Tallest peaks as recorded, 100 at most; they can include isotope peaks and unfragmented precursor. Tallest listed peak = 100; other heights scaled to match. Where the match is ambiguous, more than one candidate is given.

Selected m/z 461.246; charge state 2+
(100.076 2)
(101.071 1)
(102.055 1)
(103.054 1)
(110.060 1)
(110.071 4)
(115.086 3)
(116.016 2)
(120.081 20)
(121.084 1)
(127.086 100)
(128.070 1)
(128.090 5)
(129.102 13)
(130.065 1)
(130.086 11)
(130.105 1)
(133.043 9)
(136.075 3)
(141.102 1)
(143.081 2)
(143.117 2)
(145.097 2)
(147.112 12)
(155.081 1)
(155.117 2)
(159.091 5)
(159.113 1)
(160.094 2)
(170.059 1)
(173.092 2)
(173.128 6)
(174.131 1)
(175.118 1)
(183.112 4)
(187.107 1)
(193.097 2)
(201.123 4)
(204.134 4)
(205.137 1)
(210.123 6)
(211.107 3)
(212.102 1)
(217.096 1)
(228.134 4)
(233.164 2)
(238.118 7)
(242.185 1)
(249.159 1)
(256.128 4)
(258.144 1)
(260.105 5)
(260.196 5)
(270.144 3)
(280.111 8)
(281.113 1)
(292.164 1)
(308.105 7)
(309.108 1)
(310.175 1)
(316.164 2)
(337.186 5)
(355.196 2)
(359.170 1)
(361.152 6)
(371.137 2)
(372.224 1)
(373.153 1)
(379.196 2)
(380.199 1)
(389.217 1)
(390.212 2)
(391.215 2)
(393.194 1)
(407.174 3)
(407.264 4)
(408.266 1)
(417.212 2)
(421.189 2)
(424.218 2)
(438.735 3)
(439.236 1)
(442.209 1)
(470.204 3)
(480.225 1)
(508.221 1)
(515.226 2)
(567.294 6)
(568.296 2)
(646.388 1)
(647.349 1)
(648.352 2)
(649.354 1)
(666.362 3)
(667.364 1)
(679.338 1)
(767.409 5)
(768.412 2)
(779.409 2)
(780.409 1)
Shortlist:
1) (cam)-PSLC(cam)FLK 90%
Modified residues: carbamidomethylation on the N-terminus and carbamidomethylation on C4 | Calculated mass: 920.4790 Da | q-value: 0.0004 | Neutral mass: 920.477 Da
Peak labels: [(120.081, "F immonium"), (121.084, "F immonium iso1"), (127.086, "a1"), (128.090, "a1 iso1"), (129.102, "y1-H2O"), (130.086, "y1-NH3"), (130.105, "y1-H2O iso1"), (133.043, "C(cam) immonium"), (147.112, "y1"), (155.081, "b1"), (173.128, "SL-CO internal"), (174.131, "SL-CO internal iso1"), (183.112, "SL-H2O internal"), (201.123, "SL internal"), (242.185, "y2-H2O"), (260.196, "y2"), (280.111, "C(cam)F-CO internal"), (281.113, "C(cam)F-CO internal iso1"), (308.105, "C(cam)F internal"), (309.108, "C(cam)F internal iso1"), (337.186, "b3-H2O"), (355.196, "b3"), (361.152, "SLC(cam) internal"), (407.264, "y3"), (408.266, "y3 iso1"), (421.189, "LC(cam)F internal"), (508.221, "SLC(cam)F internal"), (515.226, "b4"), (567.294, "y4"), (568.296, "y4 iso1"), (767.409, "y6"), (768.412, "y6 iso1")]

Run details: The proteins were cleaved with trypsin.